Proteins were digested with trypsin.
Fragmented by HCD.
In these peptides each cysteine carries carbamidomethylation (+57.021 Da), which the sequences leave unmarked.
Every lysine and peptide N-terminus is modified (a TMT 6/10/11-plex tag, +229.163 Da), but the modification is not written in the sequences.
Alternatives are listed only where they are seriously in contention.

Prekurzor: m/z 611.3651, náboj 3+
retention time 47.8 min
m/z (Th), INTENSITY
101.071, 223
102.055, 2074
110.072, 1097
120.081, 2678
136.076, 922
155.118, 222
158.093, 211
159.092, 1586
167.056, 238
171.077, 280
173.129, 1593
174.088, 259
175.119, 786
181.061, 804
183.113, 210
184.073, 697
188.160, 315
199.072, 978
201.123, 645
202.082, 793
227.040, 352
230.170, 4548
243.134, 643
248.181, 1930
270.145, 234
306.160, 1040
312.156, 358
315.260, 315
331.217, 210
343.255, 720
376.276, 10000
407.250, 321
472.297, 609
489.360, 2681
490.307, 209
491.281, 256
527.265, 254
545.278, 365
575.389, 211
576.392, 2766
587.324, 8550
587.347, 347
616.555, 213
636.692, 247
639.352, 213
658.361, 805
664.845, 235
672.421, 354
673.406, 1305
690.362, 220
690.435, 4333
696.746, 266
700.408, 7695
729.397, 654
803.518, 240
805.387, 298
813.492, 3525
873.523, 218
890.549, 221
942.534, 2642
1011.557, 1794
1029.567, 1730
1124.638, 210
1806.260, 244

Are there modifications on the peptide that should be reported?
No, none.

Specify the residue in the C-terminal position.
Lysine, written K.

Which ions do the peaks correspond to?
376.28,y1
489.36,y2
576.39,y3
690.44,y4
803.52,y5
890.55,y6
343.26,b1
472.30,b2
587.32,b3
700.41,b4
813.49,b5
942.53,b6
1029.57,b7
672.42,y4-18
673.41,y4-17
873.52,y6-17
1011.56,b7-18
1124.64,b8-18
315.26,a1
173.13,int SI-28
174.09,int NS-28
183.11,int SI-18
184.07,int NS-18
201.12,int SI
202.08,int NS
243.13,int LE
102.06,immonium E
230.17,tag ion

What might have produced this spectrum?
LEDILESINSIK 99%

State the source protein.
Transmembrane emp24 domain-containing protein 5 (TMED5, Q9Y3A6), residues 153 to 164.

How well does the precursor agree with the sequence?
Expected m/z 611.3642; deviation +1.4 ppm.

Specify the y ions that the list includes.
y1, y2, y3, y4, y5 and y6.